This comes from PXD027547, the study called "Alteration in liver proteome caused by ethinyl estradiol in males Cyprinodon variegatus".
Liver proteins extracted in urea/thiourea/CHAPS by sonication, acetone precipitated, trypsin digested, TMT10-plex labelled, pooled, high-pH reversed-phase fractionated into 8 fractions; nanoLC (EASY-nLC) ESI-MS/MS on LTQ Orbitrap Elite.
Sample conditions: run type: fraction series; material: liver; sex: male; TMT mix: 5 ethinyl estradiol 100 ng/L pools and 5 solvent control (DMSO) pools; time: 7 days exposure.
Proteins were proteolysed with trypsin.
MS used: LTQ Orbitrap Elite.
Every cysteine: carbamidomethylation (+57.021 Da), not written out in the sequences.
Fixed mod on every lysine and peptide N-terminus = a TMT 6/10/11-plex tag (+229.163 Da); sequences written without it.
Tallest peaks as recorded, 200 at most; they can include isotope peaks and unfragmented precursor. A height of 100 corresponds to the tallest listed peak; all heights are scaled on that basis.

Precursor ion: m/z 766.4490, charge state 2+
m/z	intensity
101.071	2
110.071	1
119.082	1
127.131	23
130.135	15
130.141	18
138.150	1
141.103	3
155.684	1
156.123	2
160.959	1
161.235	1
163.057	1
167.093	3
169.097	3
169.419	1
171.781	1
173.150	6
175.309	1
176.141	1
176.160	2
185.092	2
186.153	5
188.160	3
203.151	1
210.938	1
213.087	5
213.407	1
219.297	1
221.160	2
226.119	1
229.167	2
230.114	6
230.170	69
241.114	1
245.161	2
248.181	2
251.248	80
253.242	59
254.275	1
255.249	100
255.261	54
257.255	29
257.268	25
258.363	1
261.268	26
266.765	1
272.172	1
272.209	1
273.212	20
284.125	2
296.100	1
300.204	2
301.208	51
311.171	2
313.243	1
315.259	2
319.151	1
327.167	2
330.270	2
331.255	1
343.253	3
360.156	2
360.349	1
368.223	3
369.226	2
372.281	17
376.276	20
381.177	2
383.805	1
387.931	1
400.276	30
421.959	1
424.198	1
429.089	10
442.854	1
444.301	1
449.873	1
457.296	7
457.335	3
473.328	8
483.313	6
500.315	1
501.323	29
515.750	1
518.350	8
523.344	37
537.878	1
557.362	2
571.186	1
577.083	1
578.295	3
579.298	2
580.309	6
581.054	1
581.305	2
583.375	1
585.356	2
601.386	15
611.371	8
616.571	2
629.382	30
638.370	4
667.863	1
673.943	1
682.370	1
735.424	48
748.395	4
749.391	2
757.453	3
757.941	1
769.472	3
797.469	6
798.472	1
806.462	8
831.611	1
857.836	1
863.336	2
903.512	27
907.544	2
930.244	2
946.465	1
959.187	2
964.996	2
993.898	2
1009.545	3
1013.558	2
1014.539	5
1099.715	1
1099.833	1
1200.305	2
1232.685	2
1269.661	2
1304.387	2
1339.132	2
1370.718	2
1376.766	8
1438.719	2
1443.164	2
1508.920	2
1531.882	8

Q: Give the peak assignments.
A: 101.071 imm. Q, 127.131 reporter ion, 130.135 reporter ion, 130.141 reporter ion, 230.170 intact tag, 273.212 a(1), 284.125 internal-APD, 301.208 b(1), 327.167 internal-TQP, 360.156 internal-PDF, 372.281 a(2), 376.276 y(1), 381.177 internal-PAPD, 400.276 b(2), 473.328 a(3), 483.313 b(3)-H2O, 501.323 b(3), 523.344 y(2), 601.386 a(4), 611.371 b(4)-H2O, 629.382 b(4), 638.370 y(3), 735.424 y(4), 757.941 prec-NH3²⁺, 769.472 a(6), 797.469 b(6), 798.472 b(6) isotope, 806.462 y(5), 903.512 y(6), 1009.545 b(8), 1013.558 y(7)-H2O, 1014.539 y(7)-NH3, 1531.882 prec

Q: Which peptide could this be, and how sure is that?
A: AVTQPAPDFK
Est. probability: 0.99

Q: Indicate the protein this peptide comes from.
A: Thioredoxin-dependent peroxide reductase, mitochondrial (A0A3Q2GBR6), residues 57 to 66.

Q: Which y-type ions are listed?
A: y1, y2, y3, y4, y5 and y6.